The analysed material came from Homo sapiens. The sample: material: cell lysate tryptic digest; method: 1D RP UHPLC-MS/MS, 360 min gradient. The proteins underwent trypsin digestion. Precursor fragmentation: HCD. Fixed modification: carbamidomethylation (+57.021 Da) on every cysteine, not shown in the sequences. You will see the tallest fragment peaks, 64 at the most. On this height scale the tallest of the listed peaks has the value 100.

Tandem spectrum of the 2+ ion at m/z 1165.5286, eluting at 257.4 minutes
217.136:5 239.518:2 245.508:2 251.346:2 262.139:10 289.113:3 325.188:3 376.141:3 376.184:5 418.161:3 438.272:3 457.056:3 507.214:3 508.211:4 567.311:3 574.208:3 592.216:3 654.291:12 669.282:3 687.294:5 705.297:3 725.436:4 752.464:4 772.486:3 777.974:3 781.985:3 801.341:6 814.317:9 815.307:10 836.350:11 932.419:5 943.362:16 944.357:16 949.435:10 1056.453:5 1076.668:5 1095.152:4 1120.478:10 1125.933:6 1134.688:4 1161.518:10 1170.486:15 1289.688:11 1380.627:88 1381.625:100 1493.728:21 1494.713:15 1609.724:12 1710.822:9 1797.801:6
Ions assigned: 262.139 y2, 376.184 y3, 507.214 y4, 654.291 y5, 814.317 y6, 943.362 y7, 1056.453 y8, 1381.625 y11, 1494.713 y12, 1609.724 y13, 1797.801 y15, 836.350 b8, 949.435 b9, 932.419 b9-17, 217.136 a2, 289.113 SSN internal, 944.357 y7 iso1
Match: LMSSNSTDLPLN[Deamidated]IECFMNDK (0.90); else LMSSNSTDLPLNIECFMNDK picked at isotope +1 (0.10)
Calculated monoisotopic mass: 2329.0276 Da
Error: +6.4 ppm
Explained intensity: 48%
Protein match: Heat shock protein 105 kDa (HSPH1, Q92598)
Residues: 276-295
Protein's organism: Homo sapiens